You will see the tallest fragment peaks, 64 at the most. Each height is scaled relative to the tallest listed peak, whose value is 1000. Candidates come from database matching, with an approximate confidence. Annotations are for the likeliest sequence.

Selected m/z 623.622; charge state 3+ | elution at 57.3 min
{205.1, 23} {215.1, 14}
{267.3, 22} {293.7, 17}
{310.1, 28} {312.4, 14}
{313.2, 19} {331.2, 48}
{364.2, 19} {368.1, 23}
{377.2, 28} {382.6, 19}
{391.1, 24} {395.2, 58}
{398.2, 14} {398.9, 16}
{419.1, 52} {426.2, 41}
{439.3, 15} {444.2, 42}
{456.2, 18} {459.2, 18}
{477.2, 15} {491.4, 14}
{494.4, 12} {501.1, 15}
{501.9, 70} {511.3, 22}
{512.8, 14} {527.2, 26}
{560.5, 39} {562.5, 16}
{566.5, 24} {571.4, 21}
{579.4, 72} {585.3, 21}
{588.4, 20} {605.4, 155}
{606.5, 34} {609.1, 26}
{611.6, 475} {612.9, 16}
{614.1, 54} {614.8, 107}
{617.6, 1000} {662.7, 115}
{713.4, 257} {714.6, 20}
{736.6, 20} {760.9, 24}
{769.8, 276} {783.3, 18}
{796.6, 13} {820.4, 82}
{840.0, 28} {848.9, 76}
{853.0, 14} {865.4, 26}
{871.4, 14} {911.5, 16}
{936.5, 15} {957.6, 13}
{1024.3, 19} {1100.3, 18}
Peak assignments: {"310.1": "y2", "331.2": "b4", "426.2": "b5-H2O", "444.2": "b5", "511.3": "y4-NH3", "527.2": "b6-H2O", "617.6": "prec-H2O(3+)", "662.7": "y11(2+) or b13-H2O(2+)", "713.4": "y12(2+)", "760.9": "y13-H2O(2+)", "769.8": "y13(2+)", "820.4": "y14(2+)", "840.0": "y15-H2O(2+)", "848.9": "y15(2+)"}
Candidate peptides: {"DGGTLTSNVIDMHSMYK": 0.99}
Elemental formula: C78H125N21O28S2
Monoisotopic mass: 1867.8444 Da
Explained intensity: 53%
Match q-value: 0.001
Source protein: Putative endopeptidase (SAMN02745229_03745, A0A1M6EM26)
Observed mass: 1867.844 Da

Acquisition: Experimental condition: medium: YCFA medium. The proteins had been digested by trypsin. Acquired with CID fragmentation. MS2 resolution: low (0.5 m/z tolerance).